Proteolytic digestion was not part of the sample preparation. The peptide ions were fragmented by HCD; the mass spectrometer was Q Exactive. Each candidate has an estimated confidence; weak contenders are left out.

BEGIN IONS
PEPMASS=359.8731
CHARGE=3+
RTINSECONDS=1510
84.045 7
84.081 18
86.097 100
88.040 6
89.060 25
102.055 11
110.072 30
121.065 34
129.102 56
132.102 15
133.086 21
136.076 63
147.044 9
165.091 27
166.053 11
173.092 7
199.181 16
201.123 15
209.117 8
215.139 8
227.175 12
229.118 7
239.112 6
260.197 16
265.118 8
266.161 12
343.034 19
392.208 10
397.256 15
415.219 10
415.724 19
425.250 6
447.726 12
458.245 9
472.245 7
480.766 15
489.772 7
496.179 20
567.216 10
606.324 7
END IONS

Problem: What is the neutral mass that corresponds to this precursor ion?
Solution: 1076.597 Da, which is the difference m/z − 1.00728 multiplied by 3.

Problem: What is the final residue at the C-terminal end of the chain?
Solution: Leucine or isoleucine, i.e. L/I.

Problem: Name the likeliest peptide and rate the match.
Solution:
* VETHTIHKI - 0.99

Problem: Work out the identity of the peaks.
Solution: 132.10 -> y1; 260.20 -> y2; 397.26 -> y3; 425.25 -> y7++; 489.77 -> y8++; 229.12 -> b2; 480.77 -> y8-H2O++; 201.12 -> a2; 84.05 -> immonium E-H2O; 84.08 -> immonium K-NH3; 86.10 -> immonium L/I; 102.06 -> immonium E; 110.07 -> immonium H